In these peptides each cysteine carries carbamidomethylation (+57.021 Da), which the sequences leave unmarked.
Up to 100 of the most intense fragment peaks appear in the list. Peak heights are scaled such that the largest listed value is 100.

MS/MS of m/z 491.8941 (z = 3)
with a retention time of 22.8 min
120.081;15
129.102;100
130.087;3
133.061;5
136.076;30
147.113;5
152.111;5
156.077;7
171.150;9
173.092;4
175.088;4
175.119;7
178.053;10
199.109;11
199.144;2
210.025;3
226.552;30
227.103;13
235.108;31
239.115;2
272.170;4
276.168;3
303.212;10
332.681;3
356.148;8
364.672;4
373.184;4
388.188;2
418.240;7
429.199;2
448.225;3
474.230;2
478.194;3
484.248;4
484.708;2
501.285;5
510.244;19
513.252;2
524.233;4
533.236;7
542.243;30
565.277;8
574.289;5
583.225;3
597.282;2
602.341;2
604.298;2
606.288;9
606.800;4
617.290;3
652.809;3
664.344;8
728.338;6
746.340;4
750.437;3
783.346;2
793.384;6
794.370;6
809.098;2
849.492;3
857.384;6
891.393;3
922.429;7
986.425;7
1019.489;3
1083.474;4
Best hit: DFKPEEYM(ox)DRK
Match confidence: 0.99
Formula: C64H96N16O22S
Monoisotopic mass: 1472.6606 Da
Mass error: -0.1 ppm
Share of listed intensity explained: 67%
Organism: Fervidobacterium pennivorans
Observed mass: 1472.660 Da
Stretches of unproven order: D1-F2
Ion assignments: 147.113: y1+, 303.212: y2+, 152.111: y2++, 418.240: y3+, 565.277: y4+, 728.338: y5+, 364.672: y5++, 857.384: y6+, 429.199: y6++, 986.425: y7+, 1083.474: y8+, 542.243: y8++, 606.288: y9++, 617.290: b5+, 746.340: b6+, 129.102: y1-H2O+, 130.087: y1-NH3+, 664.344: y5-CH4SO+, 793.384: y6-CH4SO+, 922.429: y7-CH4SO+, 484.708: y7-H2O++, 510.244: y8-CH4SO++, 533.236: y8-H2O++, 574.289: y9-CH4SO++, 597.282: y9-H2O++, 373.184: b3-H2O+, 891.393: b7-H2O+, 235.108: a2+, 356.148: internal PEE, 120.081: imm F, 136.076: imm Y

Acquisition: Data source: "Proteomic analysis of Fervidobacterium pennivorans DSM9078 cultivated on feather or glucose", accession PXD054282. Sample source (organism): Fervidobacterium pennivorans DSM 9078. Sample details: strain: DSM 9078; genome: CP003260. The digest was prepared with trypsin. Instrument used: Orbitrap Exploris 480.